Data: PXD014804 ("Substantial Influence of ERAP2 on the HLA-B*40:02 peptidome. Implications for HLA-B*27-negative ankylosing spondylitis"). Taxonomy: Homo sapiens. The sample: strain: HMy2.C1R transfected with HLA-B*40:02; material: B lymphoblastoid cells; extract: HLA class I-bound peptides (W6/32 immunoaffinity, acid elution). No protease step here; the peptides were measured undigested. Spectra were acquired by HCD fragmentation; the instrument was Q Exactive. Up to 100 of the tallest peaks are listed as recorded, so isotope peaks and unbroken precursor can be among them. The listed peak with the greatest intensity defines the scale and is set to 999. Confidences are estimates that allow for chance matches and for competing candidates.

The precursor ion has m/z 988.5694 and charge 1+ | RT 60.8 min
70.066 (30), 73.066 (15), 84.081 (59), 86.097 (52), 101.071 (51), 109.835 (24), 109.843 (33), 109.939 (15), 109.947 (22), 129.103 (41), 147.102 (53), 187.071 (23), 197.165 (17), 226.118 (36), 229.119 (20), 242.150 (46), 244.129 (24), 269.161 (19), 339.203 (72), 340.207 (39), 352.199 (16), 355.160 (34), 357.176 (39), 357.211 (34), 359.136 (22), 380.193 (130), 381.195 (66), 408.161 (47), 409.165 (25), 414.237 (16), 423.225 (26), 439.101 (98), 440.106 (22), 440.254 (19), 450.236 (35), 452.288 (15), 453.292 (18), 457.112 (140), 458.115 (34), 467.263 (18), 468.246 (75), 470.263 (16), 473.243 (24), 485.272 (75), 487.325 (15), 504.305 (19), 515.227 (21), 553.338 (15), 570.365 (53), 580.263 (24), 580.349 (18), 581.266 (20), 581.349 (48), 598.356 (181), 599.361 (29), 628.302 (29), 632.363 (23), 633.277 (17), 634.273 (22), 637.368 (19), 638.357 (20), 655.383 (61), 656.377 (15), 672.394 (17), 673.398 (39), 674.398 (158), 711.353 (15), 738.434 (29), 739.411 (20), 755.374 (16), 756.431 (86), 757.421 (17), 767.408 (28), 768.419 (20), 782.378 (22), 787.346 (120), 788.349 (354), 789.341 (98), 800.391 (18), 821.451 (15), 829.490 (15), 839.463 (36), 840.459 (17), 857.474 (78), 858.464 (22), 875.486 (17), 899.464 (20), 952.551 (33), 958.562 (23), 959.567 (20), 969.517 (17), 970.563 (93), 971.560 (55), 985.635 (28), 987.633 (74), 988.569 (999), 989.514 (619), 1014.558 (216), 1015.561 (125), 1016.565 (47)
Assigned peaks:
- 504.305: y5
- 632.363: y6 +Q
- 244.129: b2 +KD
- 357.211: b3 +L
- 485.272: b4 +Q
- 598.356: b5 +I
- 655.383: b6 +G
- 756.431: b7 +T
- 857.474: b8 +T
- 467.263: b4-H2O
- 468.246: b4-NH3
- 580.349: b5-H2O
- 637.368: b6-H2O
- 638.357: b6-NH3
- 839.463: b8-H2O
- 570.365: a5
- 970.563: p-H2O
- 988.569: p
- 357.176: int. DLQ
- 470.263: int. DLQI
- 84.081: imm. K-NH3
- 86.097: imm. L/I
- 101.071: imm. Q
- 599.361: b5 13C
- 840.459: b8-H2O 13C
- 971.560: p-H2O 13C
Ranked matches: {"KDLQIGTTL": "confident, 99%"}
PTMs: none; Chemical formula: C43H77N11O15; Calculated monoisotopic mass: 987.5601 Da; Explained intensity: 37%; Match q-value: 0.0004; From protein: Ubiquitin carboxyl-terminal hydrolase 8 (USP8, P40818); Residues: 266-274; Taxon: Homo sapiens